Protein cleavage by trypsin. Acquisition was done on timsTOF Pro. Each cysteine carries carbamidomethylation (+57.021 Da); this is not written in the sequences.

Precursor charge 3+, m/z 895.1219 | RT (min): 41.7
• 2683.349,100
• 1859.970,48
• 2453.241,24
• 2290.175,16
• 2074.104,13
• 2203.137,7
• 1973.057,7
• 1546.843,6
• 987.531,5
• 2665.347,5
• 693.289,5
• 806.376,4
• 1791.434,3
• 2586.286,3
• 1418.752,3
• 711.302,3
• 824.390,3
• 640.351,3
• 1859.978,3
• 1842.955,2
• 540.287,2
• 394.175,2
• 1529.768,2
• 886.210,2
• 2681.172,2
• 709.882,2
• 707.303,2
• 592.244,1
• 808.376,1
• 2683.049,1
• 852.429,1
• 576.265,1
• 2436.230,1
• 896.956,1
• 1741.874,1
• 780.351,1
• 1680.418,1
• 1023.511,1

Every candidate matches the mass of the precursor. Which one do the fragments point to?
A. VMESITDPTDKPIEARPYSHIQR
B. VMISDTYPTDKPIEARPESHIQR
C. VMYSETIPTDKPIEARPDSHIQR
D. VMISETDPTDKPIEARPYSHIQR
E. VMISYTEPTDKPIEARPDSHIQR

C, VMYSETIPTDKPIEARPDSHIQR. Series b and y, matched ions: 2 for A, 2 for B, 15 for C, 2 for D and 9 for E.

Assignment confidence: 99%
Fragment annotation:
640.351,y5
852.429,y7
540.287,y9 2+
1418.752,y12
709.882,y12 2+
1546.843,y13
1859.970,y16
1973.057,y17
2074.104,y18
2203.137,y19
2290.175,y20
2453.241,y21
394.175,b3
711.302,b6
824.390,b7
1842.955,y16-NH3
2436.230,y21-NH3
592.244,b5-H2O
693.289,b6-H2O
806.376,b7-H2O
2683.349,p